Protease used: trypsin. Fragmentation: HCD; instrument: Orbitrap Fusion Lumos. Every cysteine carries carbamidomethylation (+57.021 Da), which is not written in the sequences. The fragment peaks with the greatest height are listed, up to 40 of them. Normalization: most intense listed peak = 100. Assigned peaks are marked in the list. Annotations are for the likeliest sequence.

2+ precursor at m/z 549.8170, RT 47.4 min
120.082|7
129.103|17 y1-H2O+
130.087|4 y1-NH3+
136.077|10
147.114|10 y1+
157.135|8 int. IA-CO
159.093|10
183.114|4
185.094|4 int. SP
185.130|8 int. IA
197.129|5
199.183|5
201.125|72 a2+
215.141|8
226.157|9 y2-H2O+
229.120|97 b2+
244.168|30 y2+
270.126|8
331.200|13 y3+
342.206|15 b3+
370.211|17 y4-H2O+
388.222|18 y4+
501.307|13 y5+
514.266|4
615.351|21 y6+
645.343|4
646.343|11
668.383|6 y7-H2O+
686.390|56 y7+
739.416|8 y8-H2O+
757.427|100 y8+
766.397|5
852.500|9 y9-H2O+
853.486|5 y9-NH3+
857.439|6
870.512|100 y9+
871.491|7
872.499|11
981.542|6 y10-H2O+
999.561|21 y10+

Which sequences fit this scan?
VEIAANIGSPK
Confidence: 99%
Competing matches: none

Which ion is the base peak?
The peak at m/z 757.427 comes from y8+, that is, the last 8 residues (AANIGSPK), charge 1+.

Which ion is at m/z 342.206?
The annotation at m/z 342.206 is b3+, which stands for the first 3 residues (VEI), charge 1+.

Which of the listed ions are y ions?
y1, y2, y3, y4, y5, y6, y7, y8, y9 and y10.

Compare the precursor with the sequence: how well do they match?
Theoretical m/z 549.8113; mass error +10.3 ppm.